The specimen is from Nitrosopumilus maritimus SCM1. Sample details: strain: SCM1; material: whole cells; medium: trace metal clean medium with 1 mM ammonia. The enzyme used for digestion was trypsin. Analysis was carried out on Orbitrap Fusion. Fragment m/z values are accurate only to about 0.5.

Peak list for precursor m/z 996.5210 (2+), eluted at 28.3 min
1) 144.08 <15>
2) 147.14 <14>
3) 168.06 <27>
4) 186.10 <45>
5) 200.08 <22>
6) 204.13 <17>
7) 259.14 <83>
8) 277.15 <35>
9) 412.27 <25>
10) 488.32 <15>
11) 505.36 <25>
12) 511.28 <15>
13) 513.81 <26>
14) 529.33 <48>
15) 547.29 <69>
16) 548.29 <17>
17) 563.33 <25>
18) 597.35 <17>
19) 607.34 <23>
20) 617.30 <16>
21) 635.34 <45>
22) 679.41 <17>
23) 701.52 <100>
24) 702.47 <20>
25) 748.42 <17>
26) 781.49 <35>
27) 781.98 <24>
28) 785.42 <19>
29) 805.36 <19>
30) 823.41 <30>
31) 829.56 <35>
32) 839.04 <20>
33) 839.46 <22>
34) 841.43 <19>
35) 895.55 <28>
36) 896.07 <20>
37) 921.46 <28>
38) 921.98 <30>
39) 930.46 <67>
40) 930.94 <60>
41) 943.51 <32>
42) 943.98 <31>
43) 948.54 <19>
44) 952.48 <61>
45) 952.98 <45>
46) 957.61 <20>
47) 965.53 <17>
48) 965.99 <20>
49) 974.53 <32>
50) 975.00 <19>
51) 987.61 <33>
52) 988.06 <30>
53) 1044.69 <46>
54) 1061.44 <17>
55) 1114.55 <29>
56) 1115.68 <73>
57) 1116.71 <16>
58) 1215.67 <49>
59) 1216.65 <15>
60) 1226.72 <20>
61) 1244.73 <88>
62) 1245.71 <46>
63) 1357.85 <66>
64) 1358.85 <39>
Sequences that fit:
* SDLDGFIEASQKPVTGTVK | 99%
Molecular formula: C87H142N22O31; Precursor error: +3.2 ppm; Cleavages seen: 13 of 18; Protein match: Argininosuccinate synthase (argG, A9A1K3); Species: Nitrosopumilus maritimus; Neutral mass: 1991.027 Da
Peak annotations:
y7 701.52
y12 1244.73
y11 1115.68
b9-H2O 930.46
y13 1357.85
y12 M+1 1245.71
y10 1044.69
b6 635.34
y18 2+ 952.98
y13 M+1 1358.85
y15 2+ 781.49
y8 829.56
p-H2O 2+ 987.61
y17 2+ 895.55
y5 505.36
a6 607.34
y7 M+1 702.47
y9 957.61
y12-H2O 1226.72
y16 2+ 839.04
b9 948.54
y13 2+ 679.41
b7 748.42
b6-H2O 617.30
y11 M+1 1116.71
b5 or y5-NH3 488.32
y1 147.14